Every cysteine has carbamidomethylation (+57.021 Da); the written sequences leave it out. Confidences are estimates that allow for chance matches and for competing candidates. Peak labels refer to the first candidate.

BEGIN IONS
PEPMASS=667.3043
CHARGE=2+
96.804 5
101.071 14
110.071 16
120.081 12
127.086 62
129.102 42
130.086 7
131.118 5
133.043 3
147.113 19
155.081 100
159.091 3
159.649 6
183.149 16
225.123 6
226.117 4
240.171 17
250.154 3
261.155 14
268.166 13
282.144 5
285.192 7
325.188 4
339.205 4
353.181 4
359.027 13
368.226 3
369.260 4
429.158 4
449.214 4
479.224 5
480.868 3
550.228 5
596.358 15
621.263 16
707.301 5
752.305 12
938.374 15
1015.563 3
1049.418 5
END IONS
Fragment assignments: y1 +K 147.11, y2 +N 261.16, y4 +CE 550.23, y5 +A 621.26, y6 +M 752.31, b2 +GP 155.08, b3 +I 268.17, y1-H2O 129.10, y1-NH3 130.09, y8-NH3 1049.42, b3-H2O 250.15, a2 127.09, a3 240.17, internal-PIQ 339.21, imm. Q 101.07, imm. C(cam) 133.04, imm. W 159.09
Interpretation: GPIQWMACENK
Match probability: 0.99
Modified residues: only the fixed ones | Chemical formula: C57H88N16O17S2 | Calculated monoisotopic mass: 1332.5955 Da | Precursor error: -1.1 ppm | Explained intensity: 67% | Backbone bonds with an ion: 7 of 10 | From protein: Voltage-dependent calcium channel subunit alpha-2/delta-1 (CACNA2D1, P54289) | Stretches of unproven order: G1-P2, Q4-W5, C8-E9

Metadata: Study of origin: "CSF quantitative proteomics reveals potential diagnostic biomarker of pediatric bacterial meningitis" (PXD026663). The sample analysed here came from Homo sapiens. Conditions of this sample: material: cerebrospinal fluid. Protein cleavage by trypsin. The data come from Q Exactive. The software merged each recognised isotope cluster into one peak at charge 1.